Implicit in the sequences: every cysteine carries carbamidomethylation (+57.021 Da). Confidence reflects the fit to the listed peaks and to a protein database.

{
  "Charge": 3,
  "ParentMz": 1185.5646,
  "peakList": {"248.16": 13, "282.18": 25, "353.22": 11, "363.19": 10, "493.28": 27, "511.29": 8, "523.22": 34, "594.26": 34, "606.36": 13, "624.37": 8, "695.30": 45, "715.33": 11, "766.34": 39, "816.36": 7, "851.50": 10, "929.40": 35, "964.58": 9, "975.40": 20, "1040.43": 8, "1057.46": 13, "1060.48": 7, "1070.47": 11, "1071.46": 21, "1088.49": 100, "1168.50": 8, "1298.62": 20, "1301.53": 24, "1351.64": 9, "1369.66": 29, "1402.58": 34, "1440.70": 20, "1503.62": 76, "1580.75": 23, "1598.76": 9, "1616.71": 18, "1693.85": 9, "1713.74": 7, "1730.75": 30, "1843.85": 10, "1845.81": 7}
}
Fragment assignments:
- 248.16: y2
- 363.19: y3
- 523.22: y4
- 594.26: y5
- 695.30: y6
- 766.34: y7
- 929.40: y8
- 1057.46: y9
- 1301.53: y11
- 1402.58: y12
- 1503.62: y13
- 1616.71: y14
- 1730.75: y15
- 1843.85: y16
- 975.40: b9
- 1088.49: b10
- 1298.62: b12
- 1369.66: b13
- 1440.70: b14
- 1598.76: b16
- 1040.43: y9-NH3
- 1713.74: y15-NH3
- 1070.47: b10-H2O
- 1071.46: b10-NH3
- 1351.64: b13-H2O
- 1580.75: b16-H2O
- 1693.85: b17-H2O
- 1060.48: a10
- 282.18: int PLA
- 353.22: int PLAA
- 511.29: int PLAAGT
Suggested sequence: TGNTKNDEDIPLAAGTILNITTDEQYATACDTK
Match probability: 99%
PTMs: only the fixed ones | Formula: C148H240N40O59S | Mass error: -0.3 ppm | Backbone bonds with an ion: 20 of 32 | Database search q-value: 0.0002 | Source protein: Pyruvate kinase (BJF96_g1219, A0A2J8CF38) | Protein's organism: Verticillium dahliae | Order taken from the database: T1-D9, P11-L12, G15-T16, D23-E24, T32-K33

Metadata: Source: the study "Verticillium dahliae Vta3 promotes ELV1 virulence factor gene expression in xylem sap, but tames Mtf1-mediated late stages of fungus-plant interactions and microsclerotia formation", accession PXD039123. Sample from Verticillium dahliae JR2. Experimental condition: strain: JR2; material: mycelium; medium: potato dextrose medium; time: 5 days growth; extract: GFP-Trap pull-down eluate. Digestion enzyme: trypsin. The instrument in this experiment was Q Exactive HF. Fragment m/z values are singly charged equivalents where a charge could be assigned, and as recorded otherwise.